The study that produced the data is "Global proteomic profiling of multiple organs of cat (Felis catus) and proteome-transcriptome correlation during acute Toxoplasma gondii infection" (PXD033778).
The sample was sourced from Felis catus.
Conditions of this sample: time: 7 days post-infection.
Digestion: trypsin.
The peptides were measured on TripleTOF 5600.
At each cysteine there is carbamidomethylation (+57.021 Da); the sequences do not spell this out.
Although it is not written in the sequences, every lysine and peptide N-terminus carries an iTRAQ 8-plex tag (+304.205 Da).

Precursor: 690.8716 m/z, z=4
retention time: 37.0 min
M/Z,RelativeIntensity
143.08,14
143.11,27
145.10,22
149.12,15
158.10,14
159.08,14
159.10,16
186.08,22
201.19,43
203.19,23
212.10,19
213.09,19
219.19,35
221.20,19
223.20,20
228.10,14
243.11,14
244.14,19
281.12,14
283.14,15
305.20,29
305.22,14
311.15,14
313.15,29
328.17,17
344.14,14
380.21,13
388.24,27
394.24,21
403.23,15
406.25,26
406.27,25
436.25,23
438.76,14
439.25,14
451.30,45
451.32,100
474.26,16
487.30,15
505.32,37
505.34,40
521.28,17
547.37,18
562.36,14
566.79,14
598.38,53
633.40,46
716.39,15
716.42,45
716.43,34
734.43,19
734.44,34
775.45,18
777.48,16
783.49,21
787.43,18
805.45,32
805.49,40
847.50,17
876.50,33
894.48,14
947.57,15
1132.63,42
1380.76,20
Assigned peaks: {"y1": 451.32, "y2": 598.38, "b1": 406.27, "b2": 505.34, "b3": 633.40, "b4": 734.44, "b6": 876.50, "b9": 1132.63, "y5-NH3": 894.48, "b4-H2O": 716.42}
Top candidate: TVQTAAANAASSAATSAAQNAFK (confidence 90%)
Formula: C103[13C]14H194N34[15N]2O40 | Monoisotopic mass: 2759.4663 Da | Precursor error: -3.3 ppm | Intensity explained: 28% | Backbone bonds with an ion: 8 of 22 | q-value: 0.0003 | From protein: Secretory carrier-associated membrane protein (SCAMP1, A0ABI7Y9M7) | Position in protein: 314-336 | Organism: Felis catus | Order taken from the database: A7-A9, A10-A21